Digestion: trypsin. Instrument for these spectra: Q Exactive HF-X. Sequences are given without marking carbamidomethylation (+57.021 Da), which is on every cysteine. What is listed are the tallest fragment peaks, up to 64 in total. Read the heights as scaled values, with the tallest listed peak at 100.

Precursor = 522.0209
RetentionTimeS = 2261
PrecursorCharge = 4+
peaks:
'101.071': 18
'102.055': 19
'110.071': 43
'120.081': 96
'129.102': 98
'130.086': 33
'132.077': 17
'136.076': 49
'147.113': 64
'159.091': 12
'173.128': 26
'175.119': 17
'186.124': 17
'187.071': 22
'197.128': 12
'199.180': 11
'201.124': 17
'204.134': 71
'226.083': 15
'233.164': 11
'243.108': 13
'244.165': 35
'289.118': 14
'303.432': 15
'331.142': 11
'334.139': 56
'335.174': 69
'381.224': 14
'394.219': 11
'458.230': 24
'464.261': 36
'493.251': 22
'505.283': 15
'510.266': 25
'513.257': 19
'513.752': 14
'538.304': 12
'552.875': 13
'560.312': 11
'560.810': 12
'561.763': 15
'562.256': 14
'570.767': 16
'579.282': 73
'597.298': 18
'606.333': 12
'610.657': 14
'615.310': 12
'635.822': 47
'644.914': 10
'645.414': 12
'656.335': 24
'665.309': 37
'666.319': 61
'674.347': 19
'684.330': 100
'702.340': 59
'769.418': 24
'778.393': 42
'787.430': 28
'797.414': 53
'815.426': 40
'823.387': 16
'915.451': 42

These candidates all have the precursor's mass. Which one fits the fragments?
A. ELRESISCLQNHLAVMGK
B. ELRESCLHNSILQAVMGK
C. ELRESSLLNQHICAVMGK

C (ELRESSLLNQHICAVMGK).

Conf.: 0.99
Peak labels: {"147.113": "y1", "204.134": "y2", "335.174": "y3", "505.283": "y5", "665.309": "y6", "778.393": "y7", "915.451": "y8", "458.230": "y8++", "579.282": "y10++", "635.822": "y11++", "615.310": "b5", "702.340": "b6", "815.426": "b7", "129.102": "y1-H2O", "130.086": "y1-NH3", "186.124": "y2-H2O", "513.752": "y9-NH3++", "570.767": "y10-NH3++", "381.224": "b3-H2O", "510.266": "b4-H2O", "597.298": "b5-H2O", "684.330": "b6-H2O", "797.414": "b7-H2O", "102.055": "a1", "674.347": "a6", "787.430": "a7", "173.128": "internal SL-CO", "201.124": "internal SL", "243.108": "internal NQ", "331.142": "internal CAV", "493.251": "internal LNQH", "101.071": "imm. Q", "110.071": "imm. H"}